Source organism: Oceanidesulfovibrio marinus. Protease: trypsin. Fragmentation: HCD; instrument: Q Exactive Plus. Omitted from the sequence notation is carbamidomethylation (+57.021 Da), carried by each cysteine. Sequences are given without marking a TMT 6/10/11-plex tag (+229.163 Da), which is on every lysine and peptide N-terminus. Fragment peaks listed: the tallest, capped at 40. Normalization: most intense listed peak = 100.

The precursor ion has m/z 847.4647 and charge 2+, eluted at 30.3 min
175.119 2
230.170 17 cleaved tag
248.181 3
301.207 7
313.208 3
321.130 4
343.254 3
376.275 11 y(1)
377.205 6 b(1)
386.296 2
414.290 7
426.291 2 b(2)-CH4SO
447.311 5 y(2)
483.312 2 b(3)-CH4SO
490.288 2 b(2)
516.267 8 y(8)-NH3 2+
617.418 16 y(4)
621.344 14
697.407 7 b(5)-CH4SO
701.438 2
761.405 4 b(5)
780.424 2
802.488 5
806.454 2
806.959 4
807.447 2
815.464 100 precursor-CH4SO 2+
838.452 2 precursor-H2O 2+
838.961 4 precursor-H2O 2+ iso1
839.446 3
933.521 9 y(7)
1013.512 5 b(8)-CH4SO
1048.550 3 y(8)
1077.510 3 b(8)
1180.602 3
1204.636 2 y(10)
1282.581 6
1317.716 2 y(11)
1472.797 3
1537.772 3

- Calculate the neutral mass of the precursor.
  M = (m/z − 1.00728) × 2 = 1692.915 Da.

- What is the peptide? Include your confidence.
  M(+15.99)LGVDSNDGLAK (confident)

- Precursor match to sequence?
  Against the calculated m/z of 847.4634, the error is +1.6 ppm.

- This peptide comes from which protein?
  Chromosome partitioning protein ParA (DQK91_09210, A0A6P1ZHI6), residues 86 to 97.

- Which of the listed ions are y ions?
  y1, y2, y4, y7, y8, y10 and y11.

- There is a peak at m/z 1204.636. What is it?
  The annotation at m/z 1204.636 is y(10), which stands for the last 10 residues (GVDSNDGLAK), charge 1+.